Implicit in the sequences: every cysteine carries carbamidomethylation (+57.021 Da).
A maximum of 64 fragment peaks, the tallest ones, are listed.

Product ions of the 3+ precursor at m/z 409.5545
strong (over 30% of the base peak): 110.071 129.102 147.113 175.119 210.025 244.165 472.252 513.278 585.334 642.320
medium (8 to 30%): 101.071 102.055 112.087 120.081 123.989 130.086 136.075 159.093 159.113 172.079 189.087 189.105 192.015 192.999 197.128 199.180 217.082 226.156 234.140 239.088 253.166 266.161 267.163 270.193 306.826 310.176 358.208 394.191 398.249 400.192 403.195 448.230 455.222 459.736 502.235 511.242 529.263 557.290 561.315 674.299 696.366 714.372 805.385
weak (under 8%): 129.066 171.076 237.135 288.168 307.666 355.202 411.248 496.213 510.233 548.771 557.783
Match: IRQN(+0.98)EINNPK
How sure: 0.90
Alternative assignments: IRQ(+0.98)NEINNPK (0.10)
The fragments leave the site open.
PTMs: deamidation on N4
Molecular formula: C51H87N17O18
Calculated monoisotopic mass: 1225.6415 Da
Precursor error: +0.1 ppm
Share of listed intensity explained: 52%
From protein: Splicing factor 3A subunit 1 (SF3A1, Q15459)
Peak labels under the best match: y1-H2O 129.102, y2 244.165, y4 472.252, b5 642.320, y1 147.113, y5 585.334, b4 513.278, y1-NH3 130.086, b2-NH3 253.166, imm E 102.055, y3 358.208, internal RQN(+0.98) 400.192, b2 270.193, imm Q 101.071, b3 398.249, y9++ 557.290, y4-NH3 455.222, y2-H2O 226.156, imm R-NH3 112.087, y6-H2O 696.366, y6 714.372, y9-NH3++ 548.771

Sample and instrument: Organism: Homo sapiens. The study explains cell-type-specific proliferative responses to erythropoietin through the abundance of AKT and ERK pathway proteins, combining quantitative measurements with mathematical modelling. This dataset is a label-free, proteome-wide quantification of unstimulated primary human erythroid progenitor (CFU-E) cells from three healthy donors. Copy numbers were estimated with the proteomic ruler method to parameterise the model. The sample: strain: primary erythroid progenitor (CFU-E) cells; material: whole cell lysate; clinical group: healthy donor; treatment: unstimulated, growth factor deprived; method: label-free LC-MS/MS, Q Exactive. Digestion was done with trypsin. The data were collected using HCD fragmentation.